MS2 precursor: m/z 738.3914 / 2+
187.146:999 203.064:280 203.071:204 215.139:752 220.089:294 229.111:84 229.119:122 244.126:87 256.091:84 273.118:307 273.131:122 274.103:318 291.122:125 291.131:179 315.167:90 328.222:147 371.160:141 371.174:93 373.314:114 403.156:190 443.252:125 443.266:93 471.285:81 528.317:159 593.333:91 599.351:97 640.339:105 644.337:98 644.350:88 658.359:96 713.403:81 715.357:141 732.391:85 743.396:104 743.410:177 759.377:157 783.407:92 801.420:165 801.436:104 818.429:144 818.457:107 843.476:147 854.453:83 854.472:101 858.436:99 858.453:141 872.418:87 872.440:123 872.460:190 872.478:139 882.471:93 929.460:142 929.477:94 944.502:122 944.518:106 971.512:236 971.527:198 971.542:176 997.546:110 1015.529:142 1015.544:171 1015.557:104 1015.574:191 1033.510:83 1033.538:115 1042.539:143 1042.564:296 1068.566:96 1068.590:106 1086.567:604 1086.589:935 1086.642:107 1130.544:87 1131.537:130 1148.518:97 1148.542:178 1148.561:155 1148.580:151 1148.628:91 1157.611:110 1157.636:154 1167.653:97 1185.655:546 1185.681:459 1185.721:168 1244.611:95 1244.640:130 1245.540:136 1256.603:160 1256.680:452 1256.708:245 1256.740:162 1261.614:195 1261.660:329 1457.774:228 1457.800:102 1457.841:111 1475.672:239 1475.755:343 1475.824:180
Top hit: TILDSQGKTAAVANS
ID confidence: 99%
Modifications: none
Molecular formula: C61H106N18O24
Cleavages seen: 10 of 14
Protein: UDP-glucose:glycoprotein glucosyltransferase 1 (UGGT1, Q9NYU2)
Protein's organism: Homo sapiens
Order not shown by the fragments: T1-I2, S5-Q6, K8-T9, N14-S15
Fragment ions:
y2	220.089
y3	291.131
y9	818.429
y11	1033.538
y12	1148.561
y13	1261.660
b2	215.139
b3	328.222
b4	443.252
b7	715.357
b9	944.502
b10	1015.544
b11	1086.589
b12	1185.655
b12++	593.333
b13	1256.680
y2-NH3	203.064
y3-H2O	273.118
y3-NH3	274.103
y8-H2O	743.410
y9-NH3	801.420
y10-NH3	929.477
y11-H2O	1015.529
y12-H2O	1130.544
y12-NH3	1131.537
y13-NH3	1244.611
b6-H2O	640.339
b10-H2O	997.546
b11-H2O	1068.566
b12-H2O	1167.653
a2	187.146
internal LD	229.119

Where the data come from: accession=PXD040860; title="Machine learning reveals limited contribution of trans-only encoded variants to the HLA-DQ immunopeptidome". Sample origin: Homo sapiens. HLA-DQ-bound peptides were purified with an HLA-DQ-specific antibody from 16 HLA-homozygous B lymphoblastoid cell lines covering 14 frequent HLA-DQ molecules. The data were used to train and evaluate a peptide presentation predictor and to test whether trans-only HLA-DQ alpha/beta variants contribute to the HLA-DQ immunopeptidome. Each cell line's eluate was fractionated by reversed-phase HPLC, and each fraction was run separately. Recorded for this sample: run type: fraction series; strain: IHW09090; material: HLA-homozygous B lymphoblastoid cells; medium: RPMI with 15% fetal bovine serum and sodium pyruvate; extract: HLA-DQ-bound peptides (SPVL3 antibody affinity eluate); fraction: RP-HPLC fraction 17. The spectra come from peptides that were not subjected to protease digestion. Recorded on TripleTOF 5600.